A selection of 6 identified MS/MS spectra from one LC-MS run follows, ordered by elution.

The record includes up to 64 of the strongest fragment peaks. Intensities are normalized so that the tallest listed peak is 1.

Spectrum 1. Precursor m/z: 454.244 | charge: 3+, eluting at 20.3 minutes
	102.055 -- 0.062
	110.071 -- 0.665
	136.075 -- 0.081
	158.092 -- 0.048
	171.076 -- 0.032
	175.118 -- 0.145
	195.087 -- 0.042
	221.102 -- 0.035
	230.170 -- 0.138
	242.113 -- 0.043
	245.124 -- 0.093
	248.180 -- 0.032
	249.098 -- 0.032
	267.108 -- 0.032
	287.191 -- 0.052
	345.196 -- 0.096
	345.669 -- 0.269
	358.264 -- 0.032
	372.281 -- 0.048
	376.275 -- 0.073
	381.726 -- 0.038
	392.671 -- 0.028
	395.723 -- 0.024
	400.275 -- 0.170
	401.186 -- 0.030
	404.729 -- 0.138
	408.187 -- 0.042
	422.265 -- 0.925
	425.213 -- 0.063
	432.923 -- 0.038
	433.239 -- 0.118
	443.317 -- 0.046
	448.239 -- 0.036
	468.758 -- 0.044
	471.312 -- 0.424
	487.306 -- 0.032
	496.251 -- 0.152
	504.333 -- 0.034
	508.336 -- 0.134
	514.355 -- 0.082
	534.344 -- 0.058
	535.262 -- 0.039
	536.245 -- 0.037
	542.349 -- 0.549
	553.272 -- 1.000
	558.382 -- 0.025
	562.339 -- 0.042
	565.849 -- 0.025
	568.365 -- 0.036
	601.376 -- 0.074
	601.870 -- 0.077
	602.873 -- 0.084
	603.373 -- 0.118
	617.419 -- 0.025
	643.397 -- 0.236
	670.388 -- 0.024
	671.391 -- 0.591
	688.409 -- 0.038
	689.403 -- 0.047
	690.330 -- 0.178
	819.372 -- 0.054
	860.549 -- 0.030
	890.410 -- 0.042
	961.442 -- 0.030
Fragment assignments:
ion	m/z
imm(E)	102.055
imm(H)	110.071
imm(Y)	136.075
y1-NH3	158.092
y1	175.118
HG internal	195.087
whole tag	230.170
y2-NH3	245.124
EH-H2O internal	249.098
EH internal	267.108
b1	287.191
y6++	345.669
a2	372.281
b6-H2O++	395.723
b2	400.275
y7-H2O++	401.186
b6++	404.729
y3-NH3	408.187
y3	425.213
b7++	433.239
a3	443.317
p-H2O+++	448.239
b8++	468.758
b3	471.312
y4	496.251
a4	514.355
y5-H2O	535.262
y5-NH3	536.245
b4	542.349
y5	553.272
a5	643.397
b5	671.391
y6	690.330
y7	819.372
y8	890.410
y9	961.442
What it could be:
1) [+229.1629]-GLAAEHGAYSR - 99%

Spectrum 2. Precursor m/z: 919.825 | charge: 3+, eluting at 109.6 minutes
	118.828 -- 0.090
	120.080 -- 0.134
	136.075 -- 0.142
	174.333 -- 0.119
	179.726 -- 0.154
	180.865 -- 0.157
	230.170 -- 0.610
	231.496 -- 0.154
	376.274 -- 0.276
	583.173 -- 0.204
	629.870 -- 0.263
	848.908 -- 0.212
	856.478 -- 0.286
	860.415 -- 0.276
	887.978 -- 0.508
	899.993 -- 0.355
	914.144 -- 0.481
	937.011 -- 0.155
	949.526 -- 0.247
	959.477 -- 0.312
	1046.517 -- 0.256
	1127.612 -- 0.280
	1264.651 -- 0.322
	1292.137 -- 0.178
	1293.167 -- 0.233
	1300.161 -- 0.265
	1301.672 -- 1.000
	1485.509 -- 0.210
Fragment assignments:
ion	m/z
whole tag	230.170
y1	376.274
y8++	629.870
y12++	856.478
b6	860.415
y13++	899.993
p-NH3+++	914.144
y14++	949.526
b7	959.477
b8	1046.517
y18++	1127.612
What it could be:
1) [+229.1629]-NC[+57.0215]GGLEVSPNLEQLREENLK[+229.1629] - 90%

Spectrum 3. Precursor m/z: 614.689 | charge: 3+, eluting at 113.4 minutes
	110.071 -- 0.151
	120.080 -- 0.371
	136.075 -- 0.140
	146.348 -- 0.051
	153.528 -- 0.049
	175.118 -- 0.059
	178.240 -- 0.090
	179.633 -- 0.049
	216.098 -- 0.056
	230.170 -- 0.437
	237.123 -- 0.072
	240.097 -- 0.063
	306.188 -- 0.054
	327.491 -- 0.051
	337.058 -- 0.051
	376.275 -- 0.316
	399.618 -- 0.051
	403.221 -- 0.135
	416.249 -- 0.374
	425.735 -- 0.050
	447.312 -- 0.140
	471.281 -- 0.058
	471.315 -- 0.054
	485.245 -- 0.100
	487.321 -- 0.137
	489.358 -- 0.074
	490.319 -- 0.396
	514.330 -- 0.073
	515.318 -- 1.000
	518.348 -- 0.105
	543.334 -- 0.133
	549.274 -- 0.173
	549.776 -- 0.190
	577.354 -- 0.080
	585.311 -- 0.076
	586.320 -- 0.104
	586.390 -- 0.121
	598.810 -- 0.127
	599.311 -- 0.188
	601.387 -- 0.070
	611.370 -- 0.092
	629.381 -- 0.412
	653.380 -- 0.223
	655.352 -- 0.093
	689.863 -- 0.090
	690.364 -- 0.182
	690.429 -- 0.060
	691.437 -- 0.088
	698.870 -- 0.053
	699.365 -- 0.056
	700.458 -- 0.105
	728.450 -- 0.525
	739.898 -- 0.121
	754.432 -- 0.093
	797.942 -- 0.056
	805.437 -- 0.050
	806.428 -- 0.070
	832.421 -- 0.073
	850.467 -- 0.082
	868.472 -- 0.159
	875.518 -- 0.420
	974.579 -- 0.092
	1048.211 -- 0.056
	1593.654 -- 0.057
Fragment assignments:
ion	m/z
imm(F)	120.080
imm(Y)	136.075
whole tag	230.170
y1	376.275
y5-H2O++	425.735
b3	471.315
y2	490.319
a5	601.387
b5-H2O	611.370
b5	629.381
y3	653.380
a6	700.458
b6	728.450
y4	754.432
y5-H2O	850.467
y5	868.472
b7	875.518
b8	974.579
What it could be:
1) [+229.1629]-LGAGTVFVNTYNK[+229.1629] - 99%

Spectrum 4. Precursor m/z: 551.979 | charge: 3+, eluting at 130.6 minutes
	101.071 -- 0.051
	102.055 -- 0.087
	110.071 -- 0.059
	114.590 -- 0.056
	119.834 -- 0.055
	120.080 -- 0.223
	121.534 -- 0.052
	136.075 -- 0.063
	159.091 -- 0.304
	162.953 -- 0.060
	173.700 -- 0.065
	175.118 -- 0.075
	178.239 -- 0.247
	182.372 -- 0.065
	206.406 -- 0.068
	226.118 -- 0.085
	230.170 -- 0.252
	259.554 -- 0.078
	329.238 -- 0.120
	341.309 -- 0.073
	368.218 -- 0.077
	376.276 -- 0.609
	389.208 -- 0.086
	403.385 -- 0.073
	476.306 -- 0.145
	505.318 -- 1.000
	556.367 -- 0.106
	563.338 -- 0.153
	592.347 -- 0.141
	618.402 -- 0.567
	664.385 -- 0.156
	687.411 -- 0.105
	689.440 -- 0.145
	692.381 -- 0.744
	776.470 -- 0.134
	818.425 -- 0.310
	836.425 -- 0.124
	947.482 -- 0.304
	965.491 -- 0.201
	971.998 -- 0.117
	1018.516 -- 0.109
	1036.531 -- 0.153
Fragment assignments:
ion	m/z
imm(E)	102.055
imm(F)	120.080
imm(W)	159.091
whole tag	230.170
b1	329.238
y1	376.276
b2	476.306
y2	505.318
b3	563.338
y3	618.402
a4	664.385
y4	689.440
b4	692.381
y5	776.470
b6-H2O	947.482
b6	965.491
b7-H2O	1018.516
b7	1036.531
What it could be:
1) [+229.1629]-VFSEWSAIEK[+229.1629] - 99%

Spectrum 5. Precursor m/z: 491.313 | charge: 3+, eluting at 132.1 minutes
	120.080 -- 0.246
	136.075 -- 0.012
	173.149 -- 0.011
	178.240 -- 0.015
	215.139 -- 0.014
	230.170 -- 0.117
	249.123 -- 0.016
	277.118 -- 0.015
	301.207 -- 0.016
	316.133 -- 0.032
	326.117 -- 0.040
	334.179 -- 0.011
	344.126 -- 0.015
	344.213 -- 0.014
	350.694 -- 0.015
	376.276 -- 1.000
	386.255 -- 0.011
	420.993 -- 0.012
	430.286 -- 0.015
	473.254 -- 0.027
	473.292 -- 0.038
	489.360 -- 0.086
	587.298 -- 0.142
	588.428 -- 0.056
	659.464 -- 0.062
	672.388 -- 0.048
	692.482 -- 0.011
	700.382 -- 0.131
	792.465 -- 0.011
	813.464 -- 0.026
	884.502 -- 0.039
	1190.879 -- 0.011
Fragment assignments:
ion	m/z
whole tag	230.170
b1	301.207
y1	376.276
b3	473.254
y2	489.360
b4	587.298
y3	588.428
y4	659.464
a5	672.388
b5	700.382
b6	813.464
b7	884.502
What it could be:
1) [+229.1629]-AGDNILAVLK[+229.1629] - 99%

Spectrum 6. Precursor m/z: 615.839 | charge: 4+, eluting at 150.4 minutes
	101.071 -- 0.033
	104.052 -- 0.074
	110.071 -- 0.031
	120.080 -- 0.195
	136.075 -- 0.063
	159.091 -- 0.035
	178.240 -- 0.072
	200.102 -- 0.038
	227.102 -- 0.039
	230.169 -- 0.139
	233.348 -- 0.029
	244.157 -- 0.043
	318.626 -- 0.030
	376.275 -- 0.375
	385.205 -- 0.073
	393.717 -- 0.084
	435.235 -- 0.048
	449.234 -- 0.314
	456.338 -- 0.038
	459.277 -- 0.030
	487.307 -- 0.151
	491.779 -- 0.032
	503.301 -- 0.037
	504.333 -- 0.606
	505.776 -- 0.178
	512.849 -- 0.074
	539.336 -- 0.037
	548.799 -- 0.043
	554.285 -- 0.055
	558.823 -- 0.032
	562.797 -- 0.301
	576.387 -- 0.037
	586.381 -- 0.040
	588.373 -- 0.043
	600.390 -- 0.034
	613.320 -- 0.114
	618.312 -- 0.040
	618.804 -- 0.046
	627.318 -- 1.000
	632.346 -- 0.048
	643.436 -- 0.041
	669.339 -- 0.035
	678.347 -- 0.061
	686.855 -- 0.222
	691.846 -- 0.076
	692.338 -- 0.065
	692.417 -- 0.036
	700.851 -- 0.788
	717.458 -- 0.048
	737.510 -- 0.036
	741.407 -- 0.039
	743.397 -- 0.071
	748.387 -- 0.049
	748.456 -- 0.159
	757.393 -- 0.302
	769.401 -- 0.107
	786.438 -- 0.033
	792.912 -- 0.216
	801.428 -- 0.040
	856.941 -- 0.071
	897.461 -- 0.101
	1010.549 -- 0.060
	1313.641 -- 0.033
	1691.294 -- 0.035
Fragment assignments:
ion	m/z
imm(Q)	101.071
imm(M)	104.052
imm(H)	110.071
imm(F)	120.080
AQ internal	200.102
whole tag	230.169
y2-NH3++	244.157
y1	376.275
b5++	385.205
b6++	449.234
y2-NH3	487.307
y2	504.333
b7++	505.776
b8-NH3++	554.285
b8++	562.797
y3-NH3	600.390
b9-H2O++	618.312
b9-NH3++	618.804
b9++	627.318
b4	632.346
b10-H2O++	691.846
b10-NH3++	692.338
b10++	700.851
a5	741.407
b11-H2O++	748.387
y4	748.456
b11++	757.393
b5	769.401
b12++	792.912
b13++	856.941
b6	897.461
b7	1010.549
What it could be:
1) [+229.1629]-DLSSHQLNEFLAQMLQK[+229.1629] - 99%

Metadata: Organism of origin: Felis catus. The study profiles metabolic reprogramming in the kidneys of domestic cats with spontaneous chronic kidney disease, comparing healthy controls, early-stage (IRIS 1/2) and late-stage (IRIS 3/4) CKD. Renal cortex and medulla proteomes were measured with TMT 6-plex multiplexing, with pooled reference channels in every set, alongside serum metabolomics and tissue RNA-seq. The sample: material: kidney medulla. The peptides result from digestion with trypsin. Instrument = Orbitrap Fusion Lumos.